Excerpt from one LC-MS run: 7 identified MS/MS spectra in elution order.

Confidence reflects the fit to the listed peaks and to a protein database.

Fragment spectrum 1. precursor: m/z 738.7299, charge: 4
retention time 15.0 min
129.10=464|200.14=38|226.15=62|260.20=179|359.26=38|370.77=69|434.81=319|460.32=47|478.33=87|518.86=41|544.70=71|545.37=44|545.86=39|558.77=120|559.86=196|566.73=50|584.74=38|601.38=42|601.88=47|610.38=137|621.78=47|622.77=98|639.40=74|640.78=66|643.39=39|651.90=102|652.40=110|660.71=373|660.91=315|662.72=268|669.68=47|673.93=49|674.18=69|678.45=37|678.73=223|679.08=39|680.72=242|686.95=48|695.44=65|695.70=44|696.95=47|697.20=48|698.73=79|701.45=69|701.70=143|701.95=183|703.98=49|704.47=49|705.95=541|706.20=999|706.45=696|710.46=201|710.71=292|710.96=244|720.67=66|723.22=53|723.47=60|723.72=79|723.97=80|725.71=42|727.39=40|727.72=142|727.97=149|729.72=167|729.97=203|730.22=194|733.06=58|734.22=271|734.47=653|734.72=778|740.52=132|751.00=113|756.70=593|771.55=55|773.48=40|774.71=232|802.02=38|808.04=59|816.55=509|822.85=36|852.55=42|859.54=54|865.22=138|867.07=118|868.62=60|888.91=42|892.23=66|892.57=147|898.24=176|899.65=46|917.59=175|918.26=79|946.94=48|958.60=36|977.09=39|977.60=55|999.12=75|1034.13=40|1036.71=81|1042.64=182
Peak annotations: 260.20 y2, 359.26 y3, 771.55 y6, 899.65 y7, 1036.71 y8, 518.86 y8^2+, 703.98 y11^2+, 816.55 y13^2+, 544.70 y13^3+, 867.07 y14^2+, 917.59 y15^2+, 999.12 y16^2+, 1042.64 y17^2+, 918.26 y22^3+, 200.14 b2, 740.52 b6, 370.77 b6^2+, 868.62 b7, 434.81 b7^2+, 478.33 b8^2+, 559.86 b9^2+, 610.38 b10^2+, 660.91 b11^2+, 773.48 b13^2+, 958.60 b16^2+, 639.40 b16^3+, 865.22 b21^3+, 898.24 b22^3+, 808.04 y13-NH3^2+, 1034.13 y17-NH3^2+, 601.38 b10-H2O^2+, 651.90 b11-H2O^2+, 734.22 prec-H2O^4+, 734.47 prec-NH3^4+, 601.88 b10-H2O^2+ iso1, 652.40 b11-H2O^2+ iso1, 704.47 y11^2+ iso1, 734.72 prec-NH3^4+ iso1
Best match: AKKRKKKSYTTPKKNKHKRKKVKL
Match probability: 98%
Source protein: Ubiquitin-ribosomal protein eS31 fusion protein (RPS27A, P62979); Protein positions: 77-100; Species: Homo sapiens

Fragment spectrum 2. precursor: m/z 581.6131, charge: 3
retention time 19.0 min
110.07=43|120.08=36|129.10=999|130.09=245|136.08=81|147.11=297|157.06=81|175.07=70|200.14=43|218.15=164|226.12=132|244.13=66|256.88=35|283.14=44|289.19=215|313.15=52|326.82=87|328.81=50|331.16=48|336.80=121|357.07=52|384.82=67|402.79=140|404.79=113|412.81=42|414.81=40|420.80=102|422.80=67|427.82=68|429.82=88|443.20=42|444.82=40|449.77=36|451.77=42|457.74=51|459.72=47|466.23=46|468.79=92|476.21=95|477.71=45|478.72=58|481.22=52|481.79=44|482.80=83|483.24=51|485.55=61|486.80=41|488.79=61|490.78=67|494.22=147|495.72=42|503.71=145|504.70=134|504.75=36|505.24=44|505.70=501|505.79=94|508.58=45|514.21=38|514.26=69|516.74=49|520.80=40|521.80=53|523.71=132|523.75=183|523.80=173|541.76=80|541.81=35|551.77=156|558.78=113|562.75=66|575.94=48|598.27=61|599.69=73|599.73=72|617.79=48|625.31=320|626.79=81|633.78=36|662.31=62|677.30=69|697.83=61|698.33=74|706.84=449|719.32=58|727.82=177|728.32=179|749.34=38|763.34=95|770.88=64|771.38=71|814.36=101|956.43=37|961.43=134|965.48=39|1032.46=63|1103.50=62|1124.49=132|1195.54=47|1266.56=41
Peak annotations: 147.11 y1, 218.15 y2, 289.19 y3, 965.48 y9, 483.24 y9^2+, 551.77 y10^2+, 625.31 y11^2+, 706.84 y12^2+, 770.88 y13^2+, 514.26 y13^3+, 331.16 b3, 494.22 b4, 727.82 b12^2+, 763.34 b13^2+, 129.10 y1-H2O, 130.09 y1-NH3, 200.14 y2-H2O, 697.83 y12-H2O^2+, 698.33 y12-NH3^2+, 313.15 b3-H2O, 476.21 b4-H2O, 719.32 b12-NH3^2+, 175.07 a2, 466.23 a4, 575.94 prec-NH3^3+, 110.07 Imm-H, 120.08 Imm-F, 136.08 Imm-Y, 728.32 b12^2+ iso1, 771.38 y13^2+ iso1
Best match: SDKYFHARGNYDAAK
Match probability: 99%

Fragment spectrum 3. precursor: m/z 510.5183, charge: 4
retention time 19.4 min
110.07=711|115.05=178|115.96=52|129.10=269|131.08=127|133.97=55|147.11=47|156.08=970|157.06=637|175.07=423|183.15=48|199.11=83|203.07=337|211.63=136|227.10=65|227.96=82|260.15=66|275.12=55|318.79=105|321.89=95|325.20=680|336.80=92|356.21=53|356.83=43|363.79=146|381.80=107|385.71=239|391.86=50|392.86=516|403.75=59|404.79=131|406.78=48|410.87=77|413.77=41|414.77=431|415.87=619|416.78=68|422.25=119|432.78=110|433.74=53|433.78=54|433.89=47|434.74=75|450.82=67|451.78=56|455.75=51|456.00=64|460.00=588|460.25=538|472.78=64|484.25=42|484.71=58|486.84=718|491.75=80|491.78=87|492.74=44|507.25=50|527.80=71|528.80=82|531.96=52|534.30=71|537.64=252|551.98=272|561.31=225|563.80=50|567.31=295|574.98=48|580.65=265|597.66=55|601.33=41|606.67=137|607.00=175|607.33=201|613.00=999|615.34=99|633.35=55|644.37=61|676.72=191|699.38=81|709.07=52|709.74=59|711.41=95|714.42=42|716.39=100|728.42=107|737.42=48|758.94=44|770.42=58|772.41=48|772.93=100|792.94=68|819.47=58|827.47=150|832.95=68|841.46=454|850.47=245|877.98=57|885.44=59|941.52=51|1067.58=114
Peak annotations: 156.08 y1, 699.38 y5, 770.42 y6, 385.71 y6^2+, 885.44 y7, 507.25 y8^2+, 563.80 y9^2+, 537.64 y13^3+, 580.65 y14^3+, 613.00 y15^3+, 460.00 y15^4+, 203.07 b2, 275.12 y2-H2O, 175.07 a2, 484.25 internal-PETR, 711.41 internal-PETRVK, 110.07 Imm-H, 460.25 y15^4+ iso1
Best match: SDPETRVKIQDAHRLHH
Match probability: 99%
Source protein: WD repeat-containing protein 1 (WDR1, O75083); Protein positions: 562-578; Species: Homo sapiens

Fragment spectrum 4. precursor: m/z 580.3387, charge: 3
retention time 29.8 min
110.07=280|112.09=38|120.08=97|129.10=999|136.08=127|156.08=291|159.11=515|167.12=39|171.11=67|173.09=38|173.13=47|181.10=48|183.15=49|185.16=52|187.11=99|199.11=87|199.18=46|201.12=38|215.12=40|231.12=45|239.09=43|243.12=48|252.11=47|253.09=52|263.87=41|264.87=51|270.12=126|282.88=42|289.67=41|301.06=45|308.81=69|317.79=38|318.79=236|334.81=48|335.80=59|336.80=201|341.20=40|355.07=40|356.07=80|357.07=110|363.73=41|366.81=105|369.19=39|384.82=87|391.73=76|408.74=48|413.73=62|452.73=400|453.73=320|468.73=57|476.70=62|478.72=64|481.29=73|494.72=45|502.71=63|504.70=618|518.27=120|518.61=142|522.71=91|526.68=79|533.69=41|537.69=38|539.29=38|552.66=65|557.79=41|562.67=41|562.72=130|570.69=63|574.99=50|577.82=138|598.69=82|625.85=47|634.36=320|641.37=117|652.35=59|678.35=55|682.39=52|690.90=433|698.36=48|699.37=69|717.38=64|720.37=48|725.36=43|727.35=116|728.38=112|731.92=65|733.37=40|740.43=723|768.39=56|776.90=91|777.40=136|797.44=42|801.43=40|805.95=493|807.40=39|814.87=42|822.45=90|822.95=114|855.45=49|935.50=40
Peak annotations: 577.82 y10^2+, 634.36 y11^2+, 690.90 y12^2+, 740.43 y13^2+, 805.95 y14^2+, 720.37 y6-NH3, 807.40 y7-NH3, 935.50 y8-NH3, 625.85 y11-NH3^2+, 682.39 y12-NH3^2+, 731.92 y13-NH3^2+, 797.44 y14-NH3^2+, 243.12 b2-NH3, 341.20 b3-H2O, 112.09 Imm-R-NH3, 136.08 Imm-Y
Best match: KMVIITTKSVSRYRG
Match probability: 90%
Source protein: C-X-C motif chemokine 14 (CXCL14, O95715); Protein positions: 66-80; Species: Homo sapiens

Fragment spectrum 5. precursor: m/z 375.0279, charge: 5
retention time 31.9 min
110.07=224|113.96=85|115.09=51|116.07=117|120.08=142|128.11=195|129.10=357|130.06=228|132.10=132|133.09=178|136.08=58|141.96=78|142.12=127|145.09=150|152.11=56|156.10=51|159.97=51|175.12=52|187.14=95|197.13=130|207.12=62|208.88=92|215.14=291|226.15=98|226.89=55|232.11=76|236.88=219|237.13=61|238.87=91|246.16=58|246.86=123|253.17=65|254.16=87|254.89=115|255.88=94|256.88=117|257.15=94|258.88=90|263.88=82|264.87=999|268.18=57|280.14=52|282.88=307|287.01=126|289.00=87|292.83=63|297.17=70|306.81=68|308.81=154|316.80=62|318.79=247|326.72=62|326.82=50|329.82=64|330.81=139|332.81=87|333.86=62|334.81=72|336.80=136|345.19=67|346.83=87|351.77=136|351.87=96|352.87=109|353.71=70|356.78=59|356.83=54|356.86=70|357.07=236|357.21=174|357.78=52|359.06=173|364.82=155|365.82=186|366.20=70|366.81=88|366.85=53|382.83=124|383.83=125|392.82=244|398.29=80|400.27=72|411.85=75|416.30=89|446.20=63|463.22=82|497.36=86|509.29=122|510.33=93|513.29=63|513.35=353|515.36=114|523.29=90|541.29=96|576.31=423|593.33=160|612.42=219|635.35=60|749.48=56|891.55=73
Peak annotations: 116.07 y1, 400.27 y3, 513.35 y4, 612.42 y5, 749.48 y6, 891.55 y8, 510.33 y9^2+, 215.14 b2, 226.15 y2-H2O, 197.13 b2-H2O, 187.14 a2, 110.07 Imm-H
Best match: LTPRWTPKAAHVLRKP
Match probability: 90%
Source protein: Protein FAM234A (FAM234A, Q9H0X4); Protein positions: 358-373; Species: Homo sapiens

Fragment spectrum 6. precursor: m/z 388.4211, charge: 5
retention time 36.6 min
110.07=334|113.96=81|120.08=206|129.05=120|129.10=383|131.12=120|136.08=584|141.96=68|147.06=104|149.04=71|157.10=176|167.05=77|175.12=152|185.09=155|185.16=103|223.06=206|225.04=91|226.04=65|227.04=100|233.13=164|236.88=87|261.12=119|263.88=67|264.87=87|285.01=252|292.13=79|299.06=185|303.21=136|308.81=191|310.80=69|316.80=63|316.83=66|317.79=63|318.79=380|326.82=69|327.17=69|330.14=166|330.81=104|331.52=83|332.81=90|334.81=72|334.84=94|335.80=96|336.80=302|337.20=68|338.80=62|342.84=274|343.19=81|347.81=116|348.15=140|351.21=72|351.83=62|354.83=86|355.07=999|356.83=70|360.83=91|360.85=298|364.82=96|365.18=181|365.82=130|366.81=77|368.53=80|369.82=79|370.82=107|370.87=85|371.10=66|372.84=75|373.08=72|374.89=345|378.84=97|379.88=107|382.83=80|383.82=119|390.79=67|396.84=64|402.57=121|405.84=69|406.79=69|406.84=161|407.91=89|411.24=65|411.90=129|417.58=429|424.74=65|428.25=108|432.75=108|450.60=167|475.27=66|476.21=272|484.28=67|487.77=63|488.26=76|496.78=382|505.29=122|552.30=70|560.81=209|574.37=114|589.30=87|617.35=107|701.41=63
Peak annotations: 505.29 y8^2+, 337.20 y8^3+, 379.88 y9^3+, 417.58 y10^3+, 450.60 y11^3+, 185.09 b2, 348.15 b3, 476.21 b4, 589.30 b5, 428.25 y7-NH3^2+, 496.78 y8-NH3^2+, 560.81 y9-NH3^2+, 617.35 y10-NH3^2+, 330.14 b3-H2O, 157.10 a2, 110.07 Imm-H, 136.08 Imm-Y
Best match: SPYQLVLQHSRLRGRQ
Match probability: 90%
Source protein: Transforming growth factor-beta-induced protein ig-h3 (TGFBI, Q15582); Protein positions: 28-43; Species: Homo sapiens

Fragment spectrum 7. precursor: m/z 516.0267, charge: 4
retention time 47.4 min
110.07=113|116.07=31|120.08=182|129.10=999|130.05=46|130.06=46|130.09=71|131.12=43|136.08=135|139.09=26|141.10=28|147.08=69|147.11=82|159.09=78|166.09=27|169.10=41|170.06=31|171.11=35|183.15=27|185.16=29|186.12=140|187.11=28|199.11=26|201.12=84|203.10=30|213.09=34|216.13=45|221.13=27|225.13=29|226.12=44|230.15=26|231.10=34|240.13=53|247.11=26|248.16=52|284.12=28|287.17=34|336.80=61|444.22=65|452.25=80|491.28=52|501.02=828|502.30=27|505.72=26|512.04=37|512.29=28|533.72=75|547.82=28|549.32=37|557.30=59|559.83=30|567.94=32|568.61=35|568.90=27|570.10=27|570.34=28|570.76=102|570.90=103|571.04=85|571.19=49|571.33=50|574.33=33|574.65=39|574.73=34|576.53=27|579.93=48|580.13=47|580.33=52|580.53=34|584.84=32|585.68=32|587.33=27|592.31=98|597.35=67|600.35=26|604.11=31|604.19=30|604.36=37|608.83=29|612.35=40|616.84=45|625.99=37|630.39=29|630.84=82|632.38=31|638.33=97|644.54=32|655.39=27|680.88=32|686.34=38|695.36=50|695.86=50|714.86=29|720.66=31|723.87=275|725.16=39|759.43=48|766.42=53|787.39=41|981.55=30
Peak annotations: 147.08 y1, 502.30 y4, 630.39 y5, 759.43 y6, 616.84 y11^2+, 680.88 y12^2+, 592.31 y16^3+, 625.99 y17^3+, 186.12 b2, 287.17 b3, 130.05 y1-NH3, 584.84 y11-CH4SO^2+, 169.10 b2-NH3
Best match: GKTPDAMKAAM[+15.9949]ALEKKLNQ
Match probability: 90%
Source protein: Ferritin light chain (FTL, P02792); Protein positions: 91-109; Species: Homo sapiens
Apparently also in the isolation window: VGEFRAVTELGRPD, 3+, precursor 515.94. Ions: 231.10 y2, 444.22 y4, 557.30 y5, 686.34 y6, 787.39 y7

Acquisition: The sample is from Homo sapiens. Sample details: material: tumor tissue; clinical group: clear cell renal cell carcinoma; extract: HLA class II peptides (Tü39 and L243 immunoprecipitation). The peptides went into the measurement without being digested by a protease. Instrument: LTQ Orbitrap; fragmentation: HCD.